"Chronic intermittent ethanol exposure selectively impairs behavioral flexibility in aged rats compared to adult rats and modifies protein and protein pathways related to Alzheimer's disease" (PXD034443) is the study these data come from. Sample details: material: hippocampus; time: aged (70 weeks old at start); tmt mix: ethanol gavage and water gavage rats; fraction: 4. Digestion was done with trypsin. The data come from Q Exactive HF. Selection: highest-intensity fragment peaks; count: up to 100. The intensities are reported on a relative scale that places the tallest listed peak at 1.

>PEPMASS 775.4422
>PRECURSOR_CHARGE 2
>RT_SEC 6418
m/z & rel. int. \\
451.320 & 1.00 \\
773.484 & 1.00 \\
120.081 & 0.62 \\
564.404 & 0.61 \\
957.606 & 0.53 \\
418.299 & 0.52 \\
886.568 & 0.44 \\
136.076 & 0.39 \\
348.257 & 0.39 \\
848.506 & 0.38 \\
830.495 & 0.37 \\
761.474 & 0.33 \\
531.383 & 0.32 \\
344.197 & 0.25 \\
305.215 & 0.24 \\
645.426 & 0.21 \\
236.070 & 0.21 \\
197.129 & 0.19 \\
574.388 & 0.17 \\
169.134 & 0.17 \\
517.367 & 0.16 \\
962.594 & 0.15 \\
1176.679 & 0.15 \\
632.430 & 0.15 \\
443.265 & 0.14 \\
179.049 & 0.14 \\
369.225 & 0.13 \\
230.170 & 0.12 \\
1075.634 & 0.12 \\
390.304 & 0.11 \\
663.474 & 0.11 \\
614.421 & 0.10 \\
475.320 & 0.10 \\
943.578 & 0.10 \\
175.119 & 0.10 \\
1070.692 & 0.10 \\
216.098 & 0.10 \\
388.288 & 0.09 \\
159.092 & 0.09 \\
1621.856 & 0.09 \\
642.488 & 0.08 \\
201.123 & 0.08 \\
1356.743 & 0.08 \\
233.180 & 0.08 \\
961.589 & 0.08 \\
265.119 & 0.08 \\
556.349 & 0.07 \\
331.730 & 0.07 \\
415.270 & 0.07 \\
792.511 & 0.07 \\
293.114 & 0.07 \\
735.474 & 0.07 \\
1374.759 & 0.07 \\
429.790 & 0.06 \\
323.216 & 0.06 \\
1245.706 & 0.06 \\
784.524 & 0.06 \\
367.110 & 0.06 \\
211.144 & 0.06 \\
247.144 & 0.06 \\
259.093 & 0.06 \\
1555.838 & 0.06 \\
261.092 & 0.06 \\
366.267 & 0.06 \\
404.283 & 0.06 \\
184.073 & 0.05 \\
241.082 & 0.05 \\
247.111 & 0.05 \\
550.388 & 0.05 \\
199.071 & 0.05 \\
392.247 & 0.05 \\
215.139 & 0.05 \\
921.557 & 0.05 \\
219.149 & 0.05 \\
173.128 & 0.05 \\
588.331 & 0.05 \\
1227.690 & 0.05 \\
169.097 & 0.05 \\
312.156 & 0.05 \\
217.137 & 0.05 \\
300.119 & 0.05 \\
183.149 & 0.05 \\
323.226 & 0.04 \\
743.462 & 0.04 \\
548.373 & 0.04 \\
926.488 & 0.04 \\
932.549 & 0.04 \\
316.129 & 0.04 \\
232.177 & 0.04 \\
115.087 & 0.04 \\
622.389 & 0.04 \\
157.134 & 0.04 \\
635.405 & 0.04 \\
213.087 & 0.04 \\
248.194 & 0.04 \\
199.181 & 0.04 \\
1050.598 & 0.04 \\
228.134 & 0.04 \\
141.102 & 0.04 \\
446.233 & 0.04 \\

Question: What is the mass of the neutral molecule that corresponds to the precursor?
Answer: 1548.870 Da, found by subtracting 1.00728 from the m/z and multiplying the difference by 2.

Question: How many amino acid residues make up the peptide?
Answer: Peptide length = 11 residues.

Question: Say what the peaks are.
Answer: {"y1": 179.05, "y2": 236.07, "y3": 367.11, "b1": 418.30, "b2": 517.37, "b3": 645.43, "b4": 773.48, "b5": 886.57, "b6": 957.61, "b7": 1070.69, "a1": 390.30, "whole tag": 305.22}

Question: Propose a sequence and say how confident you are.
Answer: (tmtpro)-IVQQIAILMGC(cam)
Reliability: 99%
Alternatives: n/a

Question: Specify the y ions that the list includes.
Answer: y1, y2 and y3.

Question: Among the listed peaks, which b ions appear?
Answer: b1, b2, b3, b4, b5, b6 and b7.

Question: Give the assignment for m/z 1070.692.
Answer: Ion b7 is the peak at m/z 1070.692: the first 7 residues (IVQQIAI), charge 1+.

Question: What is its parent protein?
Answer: Splicing factor 3B subunit 1 (Sf3b1, G3V7T6), residues 667 to 677.